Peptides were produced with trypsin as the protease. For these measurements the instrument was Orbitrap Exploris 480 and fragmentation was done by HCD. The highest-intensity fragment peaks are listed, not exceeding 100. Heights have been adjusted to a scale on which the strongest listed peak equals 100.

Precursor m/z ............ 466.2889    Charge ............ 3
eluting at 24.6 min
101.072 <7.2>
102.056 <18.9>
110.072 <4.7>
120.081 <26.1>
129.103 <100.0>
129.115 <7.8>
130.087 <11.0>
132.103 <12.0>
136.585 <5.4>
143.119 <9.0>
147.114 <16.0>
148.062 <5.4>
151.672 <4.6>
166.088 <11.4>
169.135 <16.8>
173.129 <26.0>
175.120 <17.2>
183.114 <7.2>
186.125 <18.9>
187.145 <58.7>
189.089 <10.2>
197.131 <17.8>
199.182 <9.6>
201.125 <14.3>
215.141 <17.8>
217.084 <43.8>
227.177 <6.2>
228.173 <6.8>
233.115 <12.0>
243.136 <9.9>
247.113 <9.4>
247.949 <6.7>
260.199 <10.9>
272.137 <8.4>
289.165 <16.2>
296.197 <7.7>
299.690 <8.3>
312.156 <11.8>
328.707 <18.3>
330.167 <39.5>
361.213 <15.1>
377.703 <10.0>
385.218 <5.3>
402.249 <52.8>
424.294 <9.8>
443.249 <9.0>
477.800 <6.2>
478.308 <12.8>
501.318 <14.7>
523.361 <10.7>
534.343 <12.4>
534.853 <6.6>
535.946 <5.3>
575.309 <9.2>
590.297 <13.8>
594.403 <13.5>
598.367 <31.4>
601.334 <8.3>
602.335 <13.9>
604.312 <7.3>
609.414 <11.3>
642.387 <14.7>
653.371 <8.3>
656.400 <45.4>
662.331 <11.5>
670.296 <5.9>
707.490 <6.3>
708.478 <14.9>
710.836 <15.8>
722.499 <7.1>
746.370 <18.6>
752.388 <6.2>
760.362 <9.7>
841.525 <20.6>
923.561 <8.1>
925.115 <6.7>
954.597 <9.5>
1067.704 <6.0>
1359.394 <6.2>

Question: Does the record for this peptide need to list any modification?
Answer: No.

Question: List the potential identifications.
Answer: LSELLGKPVVKVD
Probability correct: 99%

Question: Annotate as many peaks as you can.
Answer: {"656.40": "y6", "330.17": "b3", "173.13": "a2", "841.53": "y8", "102.06": "imm E", "328.71": "y6(2+)", "361.21": "y3", "642.39": "y12(2+)", "201.13": "b2", "534.34": "y10(2+)", "233.12": "y2", "312.16": "b3-18", "523.36": "internal-PVVKV", "424.29": "internal-KPVV", "954.60": "y9", "443.25": "b4", "296.20": "internal-PVV", "183.11": "b2-18", "477.80": "y9(2+)", "1067.70": "y10"}

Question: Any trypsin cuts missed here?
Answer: It contains 1, located after K11.